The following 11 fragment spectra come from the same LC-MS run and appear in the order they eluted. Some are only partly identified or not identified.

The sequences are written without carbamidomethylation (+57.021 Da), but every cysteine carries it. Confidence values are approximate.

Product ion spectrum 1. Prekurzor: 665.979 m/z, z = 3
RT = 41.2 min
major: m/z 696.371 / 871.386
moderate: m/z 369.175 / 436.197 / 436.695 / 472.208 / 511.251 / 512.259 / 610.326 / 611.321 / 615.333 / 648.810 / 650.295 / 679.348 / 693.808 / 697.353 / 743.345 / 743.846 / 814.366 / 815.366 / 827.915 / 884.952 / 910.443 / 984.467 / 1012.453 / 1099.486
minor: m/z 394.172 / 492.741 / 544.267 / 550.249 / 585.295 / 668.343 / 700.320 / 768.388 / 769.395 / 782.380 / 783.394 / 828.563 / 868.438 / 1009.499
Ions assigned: y3 at 472.208, y4 at 585.295, y5 at 700.320, y7 at 814.366, y8 at 871.386, y8 2+ at 436.197, y9 at 984.467, y9 2+ at 492.741, y10 at 1099.486, y10 2+ at 550.249, y12 2+ at 650.295, y13 2+ at 693.808, y14 2+ at 743.345, b6 at 511.251, b7 at 610.326, b8 at 697.353, b9 at 768.388, b11 at 1012.453, b5-H2O at 394.172, b8-H2O at 679.348, internal T(-h2o)GEV at 369.175, y8 2+ isotope at 436.695, y14 2+ isotope at 743.846, y7 isotope at 815.366
ID: AAT(-h2o)GEVVSAEDLGGGDLHCR
Estimated probability: 0.55
Not ruled out: AATGE(-h2o)VVSAEDLGGGDLHCR [0.30]
Localization is not certain.
Neutral mass: 1994.915 Da

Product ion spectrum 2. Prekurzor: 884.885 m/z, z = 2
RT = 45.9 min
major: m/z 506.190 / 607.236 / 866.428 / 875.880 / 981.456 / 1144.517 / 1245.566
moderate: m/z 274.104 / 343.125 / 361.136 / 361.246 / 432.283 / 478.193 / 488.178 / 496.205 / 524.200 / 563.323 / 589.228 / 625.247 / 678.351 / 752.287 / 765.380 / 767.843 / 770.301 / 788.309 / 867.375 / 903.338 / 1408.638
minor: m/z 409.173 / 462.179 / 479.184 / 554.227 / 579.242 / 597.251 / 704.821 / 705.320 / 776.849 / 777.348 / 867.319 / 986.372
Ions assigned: no ion series assigned
ID: no peptide assigned
Neutral mass: 1767.755 Da

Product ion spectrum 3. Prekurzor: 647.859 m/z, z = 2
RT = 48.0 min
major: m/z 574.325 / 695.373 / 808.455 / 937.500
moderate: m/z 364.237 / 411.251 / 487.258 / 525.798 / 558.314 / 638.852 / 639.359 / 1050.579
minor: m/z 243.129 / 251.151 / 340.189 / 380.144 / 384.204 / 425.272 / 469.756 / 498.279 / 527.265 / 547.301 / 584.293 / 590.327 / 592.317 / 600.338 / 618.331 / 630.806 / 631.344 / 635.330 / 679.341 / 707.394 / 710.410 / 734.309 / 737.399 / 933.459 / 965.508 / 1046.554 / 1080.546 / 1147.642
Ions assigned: no ion series assigned
ID: unassigned
Neutral mass: 1293.703 Da

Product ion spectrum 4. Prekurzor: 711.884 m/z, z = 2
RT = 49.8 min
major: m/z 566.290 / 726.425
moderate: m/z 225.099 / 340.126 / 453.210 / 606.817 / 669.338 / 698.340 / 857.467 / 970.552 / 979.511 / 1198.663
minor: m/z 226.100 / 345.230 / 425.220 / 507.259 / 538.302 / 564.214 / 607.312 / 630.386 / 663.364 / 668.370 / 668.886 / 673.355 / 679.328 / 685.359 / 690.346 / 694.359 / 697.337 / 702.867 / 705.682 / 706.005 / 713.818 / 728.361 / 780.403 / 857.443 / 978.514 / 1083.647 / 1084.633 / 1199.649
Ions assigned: y3 at 345.230, y7 at 726.425, y8 at 857.467, y9 at 970.552, y11 at 1198.663, y12 2+ at 668.370, b2 at 225.099, b4 at 453.210, b5 at 566.290, b6 at 697.337, b6-H2O at 679.328, a5 at 538.302, a6 at 669.338, precursor-H2O 2+ at 702.867
ID: SHT(fo)VLMPGINGIR
Estimated probability: 0.90
Theoretical neutral mass: 1421.7449 Da
Intensity explained: 63%
Bond coverage: 6 of 12
Neutral mass: 1421.753 Da
Residues whose order the peaks leave open: T3-V4, P7-N10, G11-R13

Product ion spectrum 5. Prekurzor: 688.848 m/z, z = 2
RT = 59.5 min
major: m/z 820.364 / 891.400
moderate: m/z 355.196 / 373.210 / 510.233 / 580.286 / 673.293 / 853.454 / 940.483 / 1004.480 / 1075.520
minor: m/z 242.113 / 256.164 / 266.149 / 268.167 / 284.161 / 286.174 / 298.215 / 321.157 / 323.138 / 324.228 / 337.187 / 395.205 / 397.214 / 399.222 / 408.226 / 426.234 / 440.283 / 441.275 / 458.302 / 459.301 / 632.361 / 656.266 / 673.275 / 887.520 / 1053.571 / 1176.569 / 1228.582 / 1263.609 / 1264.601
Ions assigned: y3 at 395.205, y4 at 510.233, y5 at 673.293, y6 at 820.364, y7 at 891.400, y8 at 1004.480, y9 at 1075.520, y10 at 1176.569, y11 at 1263.609, b4 at 373.210, y2-NH3 at 321.157, y5-NH3 at 656.266, b3-H2O at 284.161, b4-H2O at 355.196, internal ALA at 256.164, y11 isotope at 1264.601
ID: LSTALAFYDGYR
Estimated probability: 0.99
Theoretical neutral mass: 1375.6772 Da
Intensity explained: 70%
Bond coverage: 9 of 11
Neutral mass: 1375.681 Da
Residues whose order the peaks leave open: G10-R12

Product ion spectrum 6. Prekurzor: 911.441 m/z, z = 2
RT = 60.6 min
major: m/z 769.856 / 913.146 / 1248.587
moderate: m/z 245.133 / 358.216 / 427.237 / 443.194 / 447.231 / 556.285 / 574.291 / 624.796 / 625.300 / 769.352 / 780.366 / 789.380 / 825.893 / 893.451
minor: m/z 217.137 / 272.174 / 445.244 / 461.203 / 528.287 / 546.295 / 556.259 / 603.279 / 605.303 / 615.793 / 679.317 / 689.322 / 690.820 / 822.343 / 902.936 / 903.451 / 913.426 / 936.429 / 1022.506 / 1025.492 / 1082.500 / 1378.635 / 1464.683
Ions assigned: y6 at 679.317, y7 at 780.366, y8 at 893.451, y8 2+ at 447.231, y9 at 1022.506, y11 at 1248.587, y11 2+ at 624.796, y12 2+ at 689.322, y13 at 1464.683, y14 2+ at 789.380, b2 at 245.133, b3 at 358.216, b4 at 445.244, b5 at 574.291, y11-H2O 2+ at 615.793, b4-H2O at 427.237, b5-H2O at 556.285, a2 at 217.137, a5 at 546.295, precursor-NH3 2+ at 902.936, y11 2+ isotope at 625.300
ID: MILSEPEEITTM(ox)GGQR(me)
Estimated probability: 0.85
Theoretical neutral mass: 1820.8648 Da
Intensity explained: 60%
Bond coverage: 8 of 15
Neutral mass: 1820.867 Da
Residues whose order the peaks leave open: M1-I2, P6-E7, T11-R16

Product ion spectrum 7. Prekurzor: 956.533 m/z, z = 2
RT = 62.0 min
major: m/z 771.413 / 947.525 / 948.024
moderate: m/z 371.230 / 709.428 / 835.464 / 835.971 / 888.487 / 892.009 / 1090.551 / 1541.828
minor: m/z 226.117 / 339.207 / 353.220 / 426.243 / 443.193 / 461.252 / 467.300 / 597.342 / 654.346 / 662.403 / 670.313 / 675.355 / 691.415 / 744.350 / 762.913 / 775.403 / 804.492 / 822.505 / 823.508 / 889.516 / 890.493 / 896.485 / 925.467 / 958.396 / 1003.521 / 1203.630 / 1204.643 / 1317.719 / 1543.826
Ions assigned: b3 at 371.230, b6 at 709.428, b7 at 822.505, y7-NH3 at 771.413, b3-H2O at 353.220, b6-H2O at 691.415, b7-H2O at 804.492, precursor-NH3 2+ at 947.525, internal IKPQ at 467.300, internal PQILSD at 654.346, b7 isotope at 823.508, precursor-NH3 2+ isotope at 948.024
ID: EIKPQILSDVTN(deam)VNAIR isolated at M+1
Estimated probability: 0.30
Not ruled out: EIKPQILSDVTNVN(deam)AIR isolated at M+1 [0.25]
Neutral mass: 1911.051 Da (M+1 peak)

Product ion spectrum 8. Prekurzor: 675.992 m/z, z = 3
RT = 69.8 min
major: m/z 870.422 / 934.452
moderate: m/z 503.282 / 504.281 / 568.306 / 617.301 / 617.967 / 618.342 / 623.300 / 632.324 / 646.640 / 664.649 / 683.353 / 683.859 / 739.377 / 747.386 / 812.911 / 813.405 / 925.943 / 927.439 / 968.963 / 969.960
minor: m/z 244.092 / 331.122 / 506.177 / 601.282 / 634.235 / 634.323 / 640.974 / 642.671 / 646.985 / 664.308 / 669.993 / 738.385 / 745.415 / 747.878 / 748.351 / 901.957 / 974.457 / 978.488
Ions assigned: y4 at 503.282, y5 at 632.324, y9 2+ at 568.306, y11 2+ at 683.353, y12 2+ at 747.386, y13 2+ at 812.911, y14 2+ at 870.422, y15 2+ at 934.452, y15 3+ at 623.300, y12-H2O 2+ at 738.385, y15-NH3 2+ at 925.943, y16-H2O 2+ at 968.963, precursor-H2O 3+ at 669.993, internal QD at 244.092, internal SQD at 331.122, internal VFD(me)K at 504.281, internal DMQM at 506.177, y11 2+ isotope at 683.859
ID: ASQDMQMVFD(me)KVEDIQK
Estimated probability: 0.55
Not ruled out: ASQDMQMVFDKVE(me)DIQK [0.20]; ASQDMQMVFDK(me)VEDIQK [0.10]
Localization is not certain.
Neutral mass: 2024.954 Da

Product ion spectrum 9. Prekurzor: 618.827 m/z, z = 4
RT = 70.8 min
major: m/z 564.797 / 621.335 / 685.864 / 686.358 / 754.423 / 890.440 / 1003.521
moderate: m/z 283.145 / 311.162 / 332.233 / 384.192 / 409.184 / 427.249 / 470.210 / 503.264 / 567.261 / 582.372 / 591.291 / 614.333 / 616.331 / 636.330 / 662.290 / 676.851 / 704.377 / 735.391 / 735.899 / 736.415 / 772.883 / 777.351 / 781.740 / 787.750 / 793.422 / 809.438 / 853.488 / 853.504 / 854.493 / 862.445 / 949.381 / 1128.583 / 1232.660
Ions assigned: y6 at 754.423, y7 at 853.488, y7 2+ at 427.249, y10 at 1128.583, y10 2+ at 564.797, y11 2+ at 621.335, y12 2+ at 685.864, y13 2+ at 735.391, b6 at 591.291, b7 at 704.377, b9 at 890.440, b10 at 1003.521, b12 2+ at 616.331, y6-H2O at 736.415, y12-H2O 2+ at 676.851, b7-H2O at 686.358, a9 at 862.445, precursor-H2O 4+ at 614.333, y13 2+ isotope at 735.899
ID: IPGHEGIGEIVELGSMVS(fo)NHLKK
Estimated probability: 0.25
Not ruled out: IPGHEGIGEIVELGSMVSNHLK(fo)K [0.10]
Localization is not certain.
Neutral mass: 2471.279 Da

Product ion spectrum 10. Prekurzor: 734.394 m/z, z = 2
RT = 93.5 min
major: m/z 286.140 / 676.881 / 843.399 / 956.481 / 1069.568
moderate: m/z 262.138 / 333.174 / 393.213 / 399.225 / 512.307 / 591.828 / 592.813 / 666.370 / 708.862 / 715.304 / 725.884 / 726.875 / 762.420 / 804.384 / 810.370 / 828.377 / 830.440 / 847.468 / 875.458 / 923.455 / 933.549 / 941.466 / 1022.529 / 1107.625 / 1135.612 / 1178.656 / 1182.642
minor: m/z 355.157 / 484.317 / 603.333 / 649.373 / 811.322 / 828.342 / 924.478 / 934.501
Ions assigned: no ion series assigned
ID: not identified
Neutral mass: 1466.773 Da

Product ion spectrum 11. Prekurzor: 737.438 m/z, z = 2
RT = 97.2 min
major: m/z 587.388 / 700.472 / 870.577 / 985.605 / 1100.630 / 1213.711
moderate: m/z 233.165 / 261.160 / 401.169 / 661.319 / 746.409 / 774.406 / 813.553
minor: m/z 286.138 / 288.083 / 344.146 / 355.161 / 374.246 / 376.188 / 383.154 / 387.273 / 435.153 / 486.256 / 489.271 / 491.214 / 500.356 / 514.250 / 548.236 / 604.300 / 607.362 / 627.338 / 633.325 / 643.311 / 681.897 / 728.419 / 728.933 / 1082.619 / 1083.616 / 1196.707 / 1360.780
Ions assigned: y5 at 587.388, y6 at 700.472, y7 at 813.553, y8 at 870.577, y9 at 985.605, y10 at 1100.630, y11 at 1213.711, y11 2+ at 607.362, y12 at 1360.780, b2 at 261.160, b3 at 374.246, b4 at 489.271, b5 at 604.300, b6 at 661.319, b7 at 774.406, y10-H2O at 1082.619, y10-NH3 at 1083.616, y11-NH3 at 1196.707, b6-H2O at 643.311, a2 at 233.165, a6 at 633.325, a7 at 746.409, precursor-H2O 2+ at 728.419, precursor-NH3 2+ at 728.933, internal DDG at 288.083, internal IDD at 344.146, internal FID at 376.188, internal IDDG at 401.169, internal FIDD at 491.214
ID: IFIDDGLIS(fo)LLVK
Estimated probability: 0.65
Neutral mass: 1472.861 Da

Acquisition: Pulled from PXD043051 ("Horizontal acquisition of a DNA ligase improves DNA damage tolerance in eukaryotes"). Sampled organism(s): Adineta vaga. Recorded for this sample: material: whole animal soluble protein extract. For digestion, trypsin was used. MS/MS acquired on timsTOF Pro.